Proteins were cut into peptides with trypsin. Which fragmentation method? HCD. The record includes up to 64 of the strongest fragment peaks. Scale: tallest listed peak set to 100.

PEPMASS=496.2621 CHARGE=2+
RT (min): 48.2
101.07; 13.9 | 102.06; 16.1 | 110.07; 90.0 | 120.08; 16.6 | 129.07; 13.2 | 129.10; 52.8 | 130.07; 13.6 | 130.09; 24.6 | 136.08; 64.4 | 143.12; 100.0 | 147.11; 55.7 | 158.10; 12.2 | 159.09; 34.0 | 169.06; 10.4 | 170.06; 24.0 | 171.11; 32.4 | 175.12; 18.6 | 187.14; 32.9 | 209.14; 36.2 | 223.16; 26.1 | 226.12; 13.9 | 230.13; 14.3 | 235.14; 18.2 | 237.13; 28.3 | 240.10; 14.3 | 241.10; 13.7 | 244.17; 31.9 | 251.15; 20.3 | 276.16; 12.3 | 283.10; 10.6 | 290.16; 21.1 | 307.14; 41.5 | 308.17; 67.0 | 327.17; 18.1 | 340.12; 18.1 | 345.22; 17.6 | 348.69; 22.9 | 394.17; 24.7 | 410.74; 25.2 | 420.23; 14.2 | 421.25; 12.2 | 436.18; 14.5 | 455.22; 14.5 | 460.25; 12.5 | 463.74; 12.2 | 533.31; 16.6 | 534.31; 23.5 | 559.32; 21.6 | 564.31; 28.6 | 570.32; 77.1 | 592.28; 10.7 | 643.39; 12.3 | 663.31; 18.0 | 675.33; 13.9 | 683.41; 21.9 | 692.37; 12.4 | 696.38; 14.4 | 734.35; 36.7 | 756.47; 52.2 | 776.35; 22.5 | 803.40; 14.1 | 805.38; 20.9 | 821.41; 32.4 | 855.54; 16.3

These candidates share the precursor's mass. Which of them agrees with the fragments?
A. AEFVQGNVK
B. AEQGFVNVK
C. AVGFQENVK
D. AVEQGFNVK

D - AVEQGFNVK.

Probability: 98%
Ions assigned:
mz,ion
101.07,imm(Q)
102.06,imm(E)
120.08,imm(F)
129.10,y1-H2O+
130.09,y1-NH3+
143.12,a2+
147.11,y1+
171.11,b2+
564.31,y5+
692.37,y6+
803.40,y7-H2O+
821.41,y7+